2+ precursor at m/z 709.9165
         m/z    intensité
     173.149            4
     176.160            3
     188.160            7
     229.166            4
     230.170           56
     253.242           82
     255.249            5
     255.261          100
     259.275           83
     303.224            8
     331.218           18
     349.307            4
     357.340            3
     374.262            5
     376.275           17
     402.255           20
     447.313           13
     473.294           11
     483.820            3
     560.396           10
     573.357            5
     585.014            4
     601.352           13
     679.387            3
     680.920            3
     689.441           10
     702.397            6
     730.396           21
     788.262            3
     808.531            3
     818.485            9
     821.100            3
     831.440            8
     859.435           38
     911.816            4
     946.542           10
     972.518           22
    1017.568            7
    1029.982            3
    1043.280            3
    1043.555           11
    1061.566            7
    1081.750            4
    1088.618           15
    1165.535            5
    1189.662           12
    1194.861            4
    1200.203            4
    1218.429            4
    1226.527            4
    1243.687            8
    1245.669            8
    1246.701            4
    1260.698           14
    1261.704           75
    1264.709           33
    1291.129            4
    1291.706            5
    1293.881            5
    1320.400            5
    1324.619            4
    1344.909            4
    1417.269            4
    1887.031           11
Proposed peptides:
1. (+229.16)-TAAQEELAK(+229.16) (99%)
PTMs: a TMT 6/10/11-plex tag on the N-terminus and a TMT 6/10/11-plex tag on K9
Calculated monoisotopic mass: 1417.8182 Da
Error: +0.1 ppm
Matched intensity: 38%
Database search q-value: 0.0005
Order not shown by the fragments: none
Matched peaks:
230.170: whole tag
303.224: a_1
331.218: b_1
374.262: a_2
376.275: y_1
402.255: b_2
447.313: y_2
473.294: b_3
560.396: y_3
573.357: a_4
601.352: b_4
689.441: y_4
702.397: a_5
730.396: b_5
818.485: y_5
831.440: a_6
859.435: b_6
946.542: y_6
972.518: b_7
1017.568: y_7
1043.555: b_8
1088.618: y_8

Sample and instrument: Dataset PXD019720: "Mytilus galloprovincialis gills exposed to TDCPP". Sample from Mytilus galloprovincialis. Conditions of this sample: run type: fraction series; material: gills; mixed conditions: control, solvent control (acetone) and TDCPP 10 µg/L at 7 and 28 days; extract: high pH reversed-phase peptide fraction; fraction: fraction 3. Digested with trypsin. Instrument | LTQ Orbitrap Elite.